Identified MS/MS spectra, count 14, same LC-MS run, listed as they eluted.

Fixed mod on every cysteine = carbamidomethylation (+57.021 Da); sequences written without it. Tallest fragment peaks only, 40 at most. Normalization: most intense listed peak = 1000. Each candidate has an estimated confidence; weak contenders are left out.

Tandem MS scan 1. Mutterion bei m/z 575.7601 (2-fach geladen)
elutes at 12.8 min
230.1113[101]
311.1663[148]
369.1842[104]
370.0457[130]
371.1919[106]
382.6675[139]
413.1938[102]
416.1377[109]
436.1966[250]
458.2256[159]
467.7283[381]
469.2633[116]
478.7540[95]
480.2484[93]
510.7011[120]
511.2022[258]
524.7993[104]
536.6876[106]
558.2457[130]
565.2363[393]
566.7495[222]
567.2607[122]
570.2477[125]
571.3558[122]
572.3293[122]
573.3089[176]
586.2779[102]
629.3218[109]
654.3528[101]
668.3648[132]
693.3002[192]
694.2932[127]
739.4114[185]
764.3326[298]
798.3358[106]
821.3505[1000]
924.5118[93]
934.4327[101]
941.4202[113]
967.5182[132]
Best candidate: TDLGAQETCR
How sure: near certain
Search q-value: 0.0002
Taxon: Caulobacter vibrioides
Neutral mass: 1149.506 Da
Residues the ladder does not order: T1-D2, T8-R10
Ion assignments: y3 at 436.1966 | y4 at 565.2363 | y5 at 693.3002 | y6 at 764.3326 | y6++ at 382.6675 | y7 at 821.3505 | y8 at 934.4327 | y8++ at 467.7283 | b5 at 458.2256 | b6 at 586.2779 | b4-H2O at 369.1842 | prec-H2O++ at 566.7495

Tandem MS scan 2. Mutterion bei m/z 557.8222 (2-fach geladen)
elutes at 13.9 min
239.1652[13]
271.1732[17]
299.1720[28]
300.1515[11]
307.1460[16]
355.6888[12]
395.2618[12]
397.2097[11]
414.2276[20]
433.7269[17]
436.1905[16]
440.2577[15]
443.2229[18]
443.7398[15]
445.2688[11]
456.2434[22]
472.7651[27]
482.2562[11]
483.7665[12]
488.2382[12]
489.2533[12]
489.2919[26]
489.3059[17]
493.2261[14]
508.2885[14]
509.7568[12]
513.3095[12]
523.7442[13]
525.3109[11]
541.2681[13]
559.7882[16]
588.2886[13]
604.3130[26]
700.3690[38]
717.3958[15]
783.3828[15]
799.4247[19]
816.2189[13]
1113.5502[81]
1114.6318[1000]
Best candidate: VAQVIDSARR
How sure: very likely
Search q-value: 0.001
Taxon: Caulobacter vibrioides
Neutral mass: 1113.630 Da
Residues the ladder does not order: S7-R10
Ion assignments: y4 at 489.2919 | y5 at 604.3130 | y6 at 717.3958 | y8++ at 472.7651 | y9++ at 508.2885 | b3 at 299.1720 | y6-NH3 at 700.3690 | a3 at 271.1732 | prec at 1114.6318

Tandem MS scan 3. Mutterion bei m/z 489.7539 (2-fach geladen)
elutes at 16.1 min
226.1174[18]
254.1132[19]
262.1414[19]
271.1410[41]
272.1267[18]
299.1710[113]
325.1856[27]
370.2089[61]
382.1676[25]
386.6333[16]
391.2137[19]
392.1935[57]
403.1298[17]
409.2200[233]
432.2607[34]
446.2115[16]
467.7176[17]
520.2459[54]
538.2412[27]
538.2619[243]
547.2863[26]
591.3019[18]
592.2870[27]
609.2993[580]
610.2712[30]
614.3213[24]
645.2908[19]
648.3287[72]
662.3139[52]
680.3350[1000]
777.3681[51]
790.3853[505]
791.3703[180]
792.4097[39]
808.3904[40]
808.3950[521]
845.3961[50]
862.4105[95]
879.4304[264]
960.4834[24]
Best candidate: VAQAAEFSR
How sure: near certain
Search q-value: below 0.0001
Taxon: Caulobacter vibrioides
Neutral mass: 977.493 Da
Residues the ladder does not order: F7-R9
Ion assignments: y3 at 409.2200 | y4 at 538.2619 | y5 at 609.2993 | y6 at 680.3350 | y7 at 808.3950 | y8 at 879.4304 | b3 at 299.1710 | b4 at 370.2089 | y3-NH3 at 392.1935 | y4-H2O at 520.2459 | y7-H2O at 790.3853 | y7-NH3 at 791.3703 | y8-NH3 at 862.4105 | internal AQA at 271.1410

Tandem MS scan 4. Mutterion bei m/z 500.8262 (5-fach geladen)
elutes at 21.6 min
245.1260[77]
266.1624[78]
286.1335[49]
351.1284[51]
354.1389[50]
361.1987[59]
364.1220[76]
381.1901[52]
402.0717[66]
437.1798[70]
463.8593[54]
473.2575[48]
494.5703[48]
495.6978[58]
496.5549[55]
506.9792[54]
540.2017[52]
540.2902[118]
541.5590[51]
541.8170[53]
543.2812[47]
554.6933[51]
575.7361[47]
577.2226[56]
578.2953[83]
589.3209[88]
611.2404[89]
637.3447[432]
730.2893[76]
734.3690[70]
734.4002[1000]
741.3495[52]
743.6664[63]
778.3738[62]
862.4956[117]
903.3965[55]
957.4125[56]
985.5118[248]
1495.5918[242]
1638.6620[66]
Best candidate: [+42.0106]-ASAADTHDHAHDDDHKPPFFAR
How sure: very likely
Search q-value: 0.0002
Taxon: Caulobacter vibrioides
Neutral mass: 2499.095 Da
Residues the ladder does not order: A1-A3, A4-A10, H11-H15, F19-R22
Ion assignments: y4 at 540.2902 | y5 at 637.3447 | y6 at 734.4002 | y7 at 862.4956 | y12++ at 741.3495 | y12+++ at 494.5703 | y19+++ at 743.6664 | internal PF at 245.1260 | internal HK at 266.1624 | internal DTH at 354.1389 | internal DHK at 381.1901

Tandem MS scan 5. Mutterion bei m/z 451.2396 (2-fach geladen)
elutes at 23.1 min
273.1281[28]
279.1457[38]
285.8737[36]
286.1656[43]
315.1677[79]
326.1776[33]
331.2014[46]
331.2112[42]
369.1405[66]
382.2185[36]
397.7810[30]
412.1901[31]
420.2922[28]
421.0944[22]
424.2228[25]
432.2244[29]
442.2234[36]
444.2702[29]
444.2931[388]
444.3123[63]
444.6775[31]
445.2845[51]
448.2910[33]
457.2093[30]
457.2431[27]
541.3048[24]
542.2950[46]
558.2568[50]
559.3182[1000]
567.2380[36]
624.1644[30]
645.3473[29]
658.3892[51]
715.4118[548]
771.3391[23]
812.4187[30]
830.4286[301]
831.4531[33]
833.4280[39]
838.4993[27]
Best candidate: ADGVDIGVR
How sure: near certain
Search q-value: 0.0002
Taxon: Caulobacter vibrioides
Neutral mass: 900.465 Da
Residues the ladder does not order: G7-R9
Ion assignments: y3 at 331.2112 | y4 at 444.2931 | y5 at 559.3182 | y6 at 658.3892 | y7 at 715.4118 | y8 at 830.4286 | y5-H2O at 541.3048 | y5-NH3 at 542.2950 | y8-H2O at 812.4187

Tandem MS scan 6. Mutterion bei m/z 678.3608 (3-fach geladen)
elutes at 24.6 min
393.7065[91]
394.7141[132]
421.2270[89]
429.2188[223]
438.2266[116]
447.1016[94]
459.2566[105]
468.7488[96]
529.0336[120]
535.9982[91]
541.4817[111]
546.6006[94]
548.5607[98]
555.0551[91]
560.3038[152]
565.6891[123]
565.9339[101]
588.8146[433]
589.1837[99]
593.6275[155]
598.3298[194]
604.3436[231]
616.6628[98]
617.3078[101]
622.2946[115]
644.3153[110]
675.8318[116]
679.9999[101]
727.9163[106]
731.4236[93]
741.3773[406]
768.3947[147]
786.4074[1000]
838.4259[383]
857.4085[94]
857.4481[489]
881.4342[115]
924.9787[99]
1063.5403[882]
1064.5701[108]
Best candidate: AISKDEPPPQIAPESAQVR
How sure: very likely
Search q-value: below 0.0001
Taxon: Caulobacter vibrioides
Neutral mass: 2032.061 Da
Residues the ladder does not order: A1-I2, S3-E6, P9-Q10, P13-R19
Ion assignments: y7 at 786.4074 | y7++ at 393.7065 | y8 at 857.4481 | y8++ at 429.2188 | y11++ at 598.3298 | y17++ at 924.9787 | b6 at 644.3153 | b7 at 741.3773 | b8 at 838.4259 | b10 at 1063.5403 | b11++ at 588.8146 | y7-H2O at 768.3947 | internal PPPQIA at 604.3436

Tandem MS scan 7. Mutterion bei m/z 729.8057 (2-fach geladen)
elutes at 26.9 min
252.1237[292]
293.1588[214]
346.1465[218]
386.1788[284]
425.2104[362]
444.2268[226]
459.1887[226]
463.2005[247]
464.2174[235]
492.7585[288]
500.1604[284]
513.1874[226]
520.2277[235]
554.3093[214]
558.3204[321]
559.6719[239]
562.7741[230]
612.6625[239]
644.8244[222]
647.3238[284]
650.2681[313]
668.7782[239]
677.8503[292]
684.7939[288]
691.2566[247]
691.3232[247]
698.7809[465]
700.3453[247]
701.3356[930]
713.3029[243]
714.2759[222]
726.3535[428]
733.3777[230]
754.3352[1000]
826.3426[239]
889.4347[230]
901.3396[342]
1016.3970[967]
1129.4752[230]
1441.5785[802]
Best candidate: NNTLDM[+15.9949]SFGQCR
How sure: very likely
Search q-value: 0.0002
Taxon: Caulobacter vibrioides
Neutral mass: 1457.597 Da
Residues the ladder does not order: N1-T3, D5-M6, S7-F8, Q10-R12
Ion assignments: y3 at 463.2005 | y4 at 520.2277 | y6 at 754.3352 | y8 at 1016.3970 | y9 at 1129.4752 | y5-NH3 at 650.2681 | b4-H2O at 425.2104

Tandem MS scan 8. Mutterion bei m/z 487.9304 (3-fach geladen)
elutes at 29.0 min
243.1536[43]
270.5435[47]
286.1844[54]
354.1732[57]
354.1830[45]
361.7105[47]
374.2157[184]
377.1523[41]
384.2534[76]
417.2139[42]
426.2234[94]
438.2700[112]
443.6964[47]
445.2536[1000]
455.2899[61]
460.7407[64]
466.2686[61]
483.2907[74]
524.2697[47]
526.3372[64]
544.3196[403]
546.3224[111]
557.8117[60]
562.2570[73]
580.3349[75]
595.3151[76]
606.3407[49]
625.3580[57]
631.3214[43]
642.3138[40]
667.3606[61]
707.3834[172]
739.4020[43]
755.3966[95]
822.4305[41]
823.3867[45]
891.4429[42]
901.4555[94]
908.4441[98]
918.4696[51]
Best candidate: LQGLAASNYVAAQR
How sure: very likely
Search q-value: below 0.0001
Taxon: Caulobacter vibrioides
Neutral mass: 1460.769 Da
Residues the ladder does not order: L1-A5, S7-N8, A12-R14
Ion assignments: y3 at 374.2157 | y4 at 445.2536 | y5 at 544.3196 | y6 at 707.3834 | y8 at 908.4441 | b5 at 483.2907 | b8 at 755.3966 | b9 at 918.4696 | y8-NH3 at 891.4429 | b5-NH3 at 466.2686 | b9-NH3 at 901.4555

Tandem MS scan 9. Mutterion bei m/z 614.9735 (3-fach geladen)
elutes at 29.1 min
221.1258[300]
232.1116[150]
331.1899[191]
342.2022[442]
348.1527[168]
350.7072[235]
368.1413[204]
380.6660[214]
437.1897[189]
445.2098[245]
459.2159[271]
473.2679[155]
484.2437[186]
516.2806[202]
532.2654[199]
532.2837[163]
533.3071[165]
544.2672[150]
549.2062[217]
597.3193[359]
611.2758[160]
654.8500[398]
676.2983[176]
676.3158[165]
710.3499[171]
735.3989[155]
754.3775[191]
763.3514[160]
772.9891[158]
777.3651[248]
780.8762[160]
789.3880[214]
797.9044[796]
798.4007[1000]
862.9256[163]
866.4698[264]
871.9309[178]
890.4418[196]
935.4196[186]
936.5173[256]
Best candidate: TFSAQDEKAGFNPFKR
How sure: very likely
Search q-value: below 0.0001
Taxon: Caulobacter vibrioides
Neutral mass: 1841.899 Da
Residues the ladder does not order: T1-F2, A4-Q5, E7-K8, A9-F11, N12-R16
Ion assignments: y5++ at 331.1899 | y8 at 936.5173 | y10++ at 597.3193 | y11++ at 654.8500 | y13++ at 754.3775 | y14++ at 797.9044 | y14+++ at 532.2654 | y12-NH3++ at 710.3499 | y14-NH3++ at 789.3880 | y15-NH3++ at 862.9256 | b8-H2O++ at 445.2098 | a2 at 221.1258 | y14++ 13C at 798.4007

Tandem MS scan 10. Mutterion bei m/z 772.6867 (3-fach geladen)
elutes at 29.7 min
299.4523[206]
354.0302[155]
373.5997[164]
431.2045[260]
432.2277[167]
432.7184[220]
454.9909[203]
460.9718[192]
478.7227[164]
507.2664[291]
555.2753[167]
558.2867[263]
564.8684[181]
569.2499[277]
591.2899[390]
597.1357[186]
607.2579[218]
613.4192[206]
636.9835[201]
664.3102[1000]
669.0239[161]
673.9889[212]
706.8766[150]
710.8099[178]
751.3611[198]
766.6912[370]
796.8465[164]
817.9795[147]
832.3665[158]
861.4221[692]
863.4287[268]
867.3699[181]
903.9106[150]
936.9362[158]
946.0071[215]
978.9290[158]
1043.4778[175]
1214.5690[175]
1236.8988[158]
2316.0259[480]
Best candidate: VDGDITHEQLAM[+15.9949]EPGAEFQGR
How sure: very likely
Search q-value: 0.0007
Taxon: Caulobacter vibrioides
Neutral mass: 2315.038 Da
Residues the ladder does not order: V1-E8, Q9-A11, M12-E13, P14-E17, Q19-R21
Ion assignments: y4 at 507.2664 | y8 at 861.4221 | y8++ at 431.2045 | y10++ at 569.2499 | b8 at 867.3699 | b18++ at 978.9290 | b15-NH3++ at 796.8465 | b16-NH3++ at 832.3665 | prec-H2O+++ at 766.6912

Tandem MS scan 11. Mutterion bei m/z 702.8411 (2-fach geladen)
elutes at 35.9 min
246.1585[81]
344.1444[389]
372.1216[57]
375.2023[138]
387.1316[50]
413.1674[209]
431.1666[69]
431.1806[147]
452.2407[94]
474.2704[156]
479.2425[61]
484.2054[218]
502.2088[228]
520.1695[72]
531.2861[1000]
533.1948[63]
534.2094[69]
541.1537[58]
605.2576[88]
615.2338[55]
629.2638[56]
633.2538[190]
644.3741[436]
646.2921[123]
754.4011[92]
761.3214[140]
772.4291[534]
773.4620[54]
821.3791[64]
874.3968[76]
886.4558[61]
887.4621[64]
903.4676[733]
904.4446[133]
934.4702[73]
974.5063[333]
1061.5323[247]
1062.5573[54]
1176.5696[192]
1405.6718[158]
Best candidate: DIDSAMQLGVEAR
How sure: near certain
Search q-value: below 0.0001
Taxon: Caulobacter vibrioides
Neutral mass: 1403.668 Da
Residues the ladder does not order: D1-I2, A12-R13
Ion assignments: y2 at 246.1585 | y3 at 375.2023 | y4 at 474.2704 | y5 at 531.2861 | y6 at 644.3741 | y7 at 772.4291 | y8 at 903.4676 | y8++ at 452.2407 | y9 at 974.5063 | y10 at 1061.5323 | y11 at 1176.5696 | b3 at 344.1444 | b4 at 431.1806 | b5 at 502.2088 | b6 at 633.2538 | b7 at 761.3214 | b8 at 874.3968 | y8-NH3 at 886.4558 | y9-NH3++ at 479.2425 | b4-H2O at 413.1674 | b5-H2O at 484.2054 | b6-H2O at 615.2338 | a6 at 605.2576 | y8-NH3 13C at 887.4621

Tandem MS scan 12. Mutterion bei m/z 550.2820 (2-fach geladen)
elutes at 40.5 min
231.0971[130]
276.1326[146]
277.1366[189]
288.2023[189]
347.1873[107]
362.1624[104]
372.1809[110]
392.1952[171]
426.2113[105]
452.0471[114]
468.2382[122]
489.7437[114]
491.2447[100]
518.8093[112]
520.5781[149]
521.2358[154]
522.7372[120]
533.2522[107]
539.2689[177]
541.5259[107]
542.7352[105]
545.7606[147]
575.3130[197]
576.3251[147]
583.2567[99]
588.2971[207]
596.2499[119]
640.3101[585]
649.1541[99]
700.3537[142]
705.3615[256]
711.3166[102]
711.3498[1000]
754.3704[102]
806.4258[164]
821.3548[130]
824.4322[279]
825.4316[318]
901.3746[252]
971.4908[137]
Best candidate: GAFIATFMNK
How sure: near certain
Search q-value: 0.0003
Taxon: Caulobacter vibrioides
Neutral mass: 1098.549 Da
Residues the ladder does not order: G1-A2, M8-K10
Ion assignments: y3 at 392.1952 | y4 at 539.2689 | y5 at 640.3101 | y6 at 711.3498 | y7 at 824.4322 | y8 at 971.4908 | b3 at 276.1326 | y7-H2O at 806.4258

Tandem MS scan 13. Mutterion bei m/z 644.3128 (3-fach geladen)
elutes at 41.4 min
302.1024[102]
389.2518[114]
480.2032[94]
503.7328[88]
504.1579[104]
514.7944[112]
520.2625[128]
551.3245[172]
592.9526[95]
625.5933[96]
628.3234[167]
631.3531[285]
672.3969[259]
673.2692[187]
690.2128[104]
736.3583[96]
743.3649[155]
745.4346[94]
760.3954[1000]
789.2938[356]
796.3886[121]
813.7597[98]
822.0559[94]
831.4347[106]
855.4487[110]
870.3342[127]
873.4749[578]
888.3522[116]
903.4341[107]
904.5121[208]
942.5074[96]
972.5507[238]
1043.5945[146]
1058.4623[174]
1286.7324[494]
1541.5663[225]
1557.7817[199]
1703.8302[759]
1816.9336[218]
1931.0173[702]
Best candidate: VDDASDADVAVLENQLTR
How sure: very likely
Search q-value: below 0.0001
Taxon: Caulobacter vibrioides
Neutral mass: 1929.917 Da
Residues the ladder does not order: V1-D8, N14-Q15, L16-R18
Ion assignments: y3 at 389.2518 | y5 at 631.3531 | y6 at 760.3954 | y7 at 873.4749 | y8 at 972.5507 | y9 at 1043.5945 | b8 at 789.2938 | b9 at 888.3522 | b11 at 1058.4623 | y6-NH3 at 743.3649 | b9-H2O at 870.3342

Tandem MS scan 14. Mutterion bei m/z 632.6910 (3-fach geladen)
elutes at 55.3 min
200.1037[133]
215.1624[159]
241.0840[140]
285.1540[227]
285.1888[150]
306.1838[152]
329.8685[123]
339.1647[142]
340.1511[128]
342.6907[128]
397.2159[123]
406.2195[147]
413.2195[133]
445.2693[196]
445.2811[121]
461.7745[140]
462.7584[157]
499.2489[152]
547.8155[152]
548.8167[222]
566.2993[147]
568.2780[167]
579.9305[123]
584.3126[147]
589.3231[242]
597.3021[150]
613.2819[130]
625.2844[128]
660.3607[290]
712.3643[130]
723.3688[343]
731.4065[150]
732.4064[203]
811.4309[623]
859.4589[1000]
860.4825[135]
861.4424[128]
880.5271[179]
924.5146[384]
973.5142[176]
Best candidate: QEVGAVVGALLGAAAGSNLAK
How sure: very likely
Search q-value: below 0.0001
Taxon: Caulobacter vibrioides
Neutral mass: 1895.051 Da
Residues the ladder does not order: Q1-V6, V7-A9, G12-A13, G16-S17, N18-K21
Ion assignments: y4 at 445.2811 | y6 at 589.3231 | y7 at 660.3607 | y8 at 731.4065 | y10 at 859.4589 | b6 at 584.3126 | b9 at 811.4309 | b10 at 924.5146 | b2-NH3 at 241.0840 | b3-H2O at 339.1647 | b3-NH3 at 340.1511 | b6-H2O at 566.2993 | b8-NH3 at 723.3688 | internal GAA at 200.1037

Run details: The sample was sourced from Caulobacter vibrioides NA1000. Sample conditions: strain: NA1000; medium: PYE. The enzyme used for digestion was trypsin. Analysis was carried out on timsTOF Pro.